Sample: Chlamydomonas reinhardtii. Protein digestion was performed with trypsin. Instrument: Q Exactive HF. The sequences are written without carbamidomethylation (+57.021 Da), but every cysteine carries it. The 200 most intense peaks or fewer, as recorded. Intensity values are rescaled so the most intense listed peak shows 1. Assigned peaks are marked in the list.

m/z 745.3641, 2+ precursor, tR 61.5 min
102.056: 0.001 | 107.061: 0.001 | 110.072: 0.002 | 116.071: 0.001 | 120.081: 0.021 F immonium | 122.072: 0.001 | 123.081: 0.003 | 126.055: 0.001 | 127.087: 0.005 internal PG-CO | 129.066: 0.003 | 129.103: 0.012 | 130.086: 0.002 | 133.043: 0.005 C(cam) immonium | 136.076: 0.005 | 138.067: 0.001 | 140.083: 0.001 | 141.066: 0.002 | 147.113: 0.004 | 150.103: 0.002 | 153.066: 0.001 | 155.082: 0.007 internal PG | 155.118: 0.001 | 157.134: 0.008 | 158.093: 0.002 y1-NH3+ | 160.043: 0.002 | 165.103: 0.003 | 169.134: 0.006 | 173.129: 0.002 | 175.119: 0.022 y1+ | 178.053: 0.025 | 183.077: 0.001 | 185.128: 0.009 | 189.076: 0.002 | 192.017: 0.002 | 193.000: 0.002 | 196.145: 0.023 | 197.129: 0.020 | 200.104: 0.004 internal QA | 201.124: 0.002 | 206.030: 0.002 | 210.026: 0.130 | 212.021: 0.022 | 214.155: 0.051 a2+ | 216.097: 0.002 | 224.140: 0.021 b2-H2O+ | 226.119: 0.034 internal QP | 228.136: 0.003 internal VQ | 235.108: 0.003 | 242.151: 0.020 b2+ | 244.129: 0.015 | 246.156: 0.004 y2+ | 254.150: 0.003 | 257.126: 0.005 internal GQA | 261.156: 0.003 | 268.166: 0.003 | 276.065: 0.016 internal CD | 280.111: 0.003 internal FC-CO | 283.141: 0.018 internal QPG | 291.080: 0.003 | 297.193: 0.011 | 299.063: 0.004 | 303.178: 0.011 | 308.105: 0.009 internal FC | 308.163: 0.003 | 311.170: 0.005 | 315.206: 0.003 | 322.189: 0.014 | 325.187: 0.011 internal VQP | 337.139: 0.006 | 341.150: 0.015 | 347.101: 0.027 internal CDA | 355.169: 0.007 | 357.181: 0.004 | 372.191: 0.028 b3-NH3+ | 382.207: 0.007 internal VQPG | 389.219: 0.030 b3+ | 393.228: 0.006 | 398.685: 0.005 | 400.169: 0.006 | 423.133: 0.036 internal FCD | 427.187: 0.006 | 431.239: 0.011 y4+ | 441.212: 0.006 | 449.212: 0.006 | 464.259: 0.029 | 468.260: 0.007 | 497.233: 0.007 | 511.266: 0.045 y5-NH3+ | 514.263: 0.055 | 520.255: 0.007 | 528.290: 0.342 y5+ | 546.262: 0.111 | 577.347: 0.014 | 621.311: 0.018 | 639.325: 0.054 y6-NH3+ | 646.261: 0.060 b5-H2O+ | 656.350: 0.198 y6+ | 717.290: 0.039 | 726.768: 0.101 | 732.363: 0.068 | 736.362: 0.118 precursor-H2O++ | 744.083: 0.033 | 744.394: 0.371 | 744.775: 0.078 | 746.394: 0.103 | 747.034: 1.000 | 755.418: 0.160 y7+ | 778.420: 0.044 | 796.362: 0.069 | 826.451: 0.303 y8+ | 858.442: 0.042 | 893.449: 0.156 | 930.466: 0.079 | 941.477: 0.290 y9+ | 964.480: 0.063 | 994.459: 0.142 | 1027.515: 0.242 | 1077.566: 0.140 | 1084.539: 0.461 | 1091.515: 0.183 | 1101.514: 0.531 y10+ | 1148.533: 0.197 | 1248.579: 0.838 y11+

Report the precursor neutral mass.
The neutral mass is 1488.714 Da, from (m/z − 1.00728) × 2.

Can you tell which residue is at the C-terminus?
Arginine, i.e. R.

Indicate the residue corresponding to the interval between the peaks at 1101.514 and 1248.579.
The gap amounts to 147.065; the matching residue is phenylalanine (F) at residue mass 147.068.

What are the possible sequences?
1) QLFCDAVQPGQAR	0.98

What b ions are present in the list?
b2 and b3.